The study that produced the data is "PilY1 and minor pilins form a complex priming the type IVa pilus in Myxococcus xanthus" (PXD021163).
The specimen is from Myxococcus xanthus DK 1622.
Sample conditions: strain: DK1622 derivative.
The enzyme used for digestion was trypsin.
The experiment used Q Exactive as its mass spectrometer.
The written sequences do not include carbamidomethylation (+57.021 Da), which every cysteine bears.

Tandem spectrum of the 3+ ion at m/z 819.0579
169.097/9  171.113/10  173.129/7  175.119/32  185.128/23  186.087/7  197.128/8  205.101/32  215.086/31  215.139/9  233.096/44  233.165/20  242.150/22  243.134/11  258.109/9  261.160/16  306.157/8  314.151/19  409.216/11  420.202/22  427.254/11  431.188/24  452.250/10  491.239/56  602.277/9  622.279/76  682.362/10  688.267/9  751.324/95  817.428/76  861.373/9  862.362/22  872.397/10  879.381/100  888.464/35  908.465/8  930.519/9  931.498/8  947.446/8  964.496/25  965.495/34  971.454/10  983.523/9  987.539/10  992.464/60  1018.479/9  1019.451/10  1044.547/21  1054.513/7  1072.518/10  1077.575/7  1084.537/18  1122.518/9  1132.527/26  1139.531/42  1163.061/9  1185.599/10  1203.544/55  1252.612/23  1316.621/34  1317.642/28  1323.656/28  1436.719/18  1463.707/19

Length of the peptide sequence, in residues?
Peptide length = 21 residues.

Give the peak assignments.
[(175.119, "y1+"), (306.157, "y2+"), (420.202, "y3+"), (491.239, "y4+"), (622.279, "y5+"), (751.324, "y6+"), (879.381, "y7+"), (992.464, "y8+"), (1139.531, "y9+"), (1252.612, "y10+"), (1323.656, "y11+"), (1436.719, "y12+"), (233.096, "b2+"), (1203.544, "b11+"), (602.277, "b11++"), (1316.621, "b12+"), (1463.707, "b13+"), (1018.479, "b18++"), (861.373, "y7-H2O+"), (862.362, "y7-NH3+"), (431.188, "y7-H2O++"), (1122.518, "y9-NH3+"), (215.086, "b2-H2O+"), (314.151, "b3-H2O+"), (205.101, "a2+"), (185.128, "internal-IA"), (186.087, "internal-AN"), (215.139, "internal-EI-CO"), (233.165, "internal-LF-CO"), (242.150, "internal-LQ"), (243.134, "internal-EI"), (258.109, "internal-QE"), (261.160, "internal-LF"), (427.254, "internal-EIAL")]

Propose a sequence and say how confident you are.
{"MTVSGNYHEIALFLQEMANMR": "99%"}

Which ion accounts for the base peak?
The annotation at m/z 879.381 is y7+, which stands for the last 7 residues (QEMANMR), charge 1+.

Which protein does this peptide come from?
PilO (pilO, Q306N4), residues 135 to 155.